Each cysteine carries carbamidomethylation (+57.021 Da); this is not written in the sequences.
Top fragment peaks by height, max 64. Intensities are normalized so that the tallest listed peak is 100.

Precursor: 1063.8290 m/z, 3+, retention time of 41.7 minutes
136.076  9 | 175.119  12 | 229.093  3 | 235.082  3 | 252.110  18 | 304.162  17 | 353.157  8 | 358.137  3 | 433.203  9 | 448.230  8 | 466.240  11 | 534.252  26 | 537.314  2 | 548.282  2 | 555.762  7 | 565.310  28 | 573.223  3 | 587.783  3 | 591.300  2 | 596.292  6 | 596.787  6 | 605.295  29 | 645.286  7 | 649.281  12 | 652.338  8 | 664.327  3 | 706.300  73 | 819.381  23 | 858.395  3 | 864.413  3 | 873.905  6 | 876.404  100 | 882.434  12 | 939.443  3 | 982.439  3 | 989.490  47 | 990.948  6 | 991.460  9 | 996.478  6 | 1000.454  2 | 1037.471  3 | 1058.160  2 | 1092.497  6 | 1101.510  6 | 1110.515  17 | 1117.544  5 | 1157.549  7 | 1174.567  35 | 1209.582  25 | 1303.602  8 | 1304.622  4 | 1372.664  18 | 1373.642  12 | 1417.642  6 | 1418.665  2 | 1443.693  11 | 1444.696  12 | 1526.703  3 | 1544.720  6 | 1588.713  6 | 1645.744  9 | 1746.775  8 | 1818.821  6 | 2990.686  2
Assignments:
m/z 175.12: y1
m/z 304.16: y2
m/z 433.20: y3
m/z 534.25: y4
m/z 649.28: y5
m/z 706.30: y6
m/z 819.38: y7
m/z 876.40: y8
m/z 989.49: y9
m/z 1117.54: y10
m/z 1174.57: y11
m/z 587.78: y11^2+
m/z 1303.60: y12
m/z 1417.64: y13
m/z 1588.71: y15
m/z 1645.74: y16
m/z 1746.78: y17
m/z 873.91: y17^2+
m/z 990.95: y19^2+
m/z 252.11: b2
m/z 353.16: b3
m/z 466.24: b4
m/z 565.31: b5
m/z 652.34: b6
m/z 882.43: b8
m/z 939.44: b9
m/z 996.48: b10
m/z 1110.52: b11
m/z 555.76: b11^2+
m/z 1209.58: b12
m/z 605.30: b12^2+
m/z 1372.66: b13
m/z 1443.69: b14
m/z 1544.72: b15
m/z 1157.55: b23^2+
m/z 858.40: y8-H2O
m/z 982.44: y19-NH3^2+
m/z 235.08: b2-NH3
m/z 448.23: b4-H2O
m/z 548.28: b5-NH3
m/z 864.41: b8-H2O
m/z 1092.50: b11-H2O
m/z 596.29: b12-H2O^2+
m/z 596.79: b12-NH3^2+
m/z 1526.70: b15-H2O
m/z 537.31: a5
m/z 1058.16: p-NH3^3+
m/z 229.09: int(NN)
m/z 358.14: int(NNE)
m/z 136.08: immonium Y
m/z 1444.70: b14 M+1
Possible identities: {"NHTLVSTEGGNVYATGGNNEGQLGLGDTEER": 0.99}
PTMs: none | Error: +1.4 ppm | Matched intensity: 92% | Bond coverage: 27 of 30 | Source protein: X-linked retinitis pigmentosa GTPase regulator (RPGR, Q92834) | Position in protein: 97-127 | Precursor neutral mass: 3188.465 Da | Residues whose order the peaks leave open: N1-H2, T7-E8, G17-N18

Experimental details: This sample is of Homo sapiens origin. Digested with trypsin. Acquired with HCD fragmentation.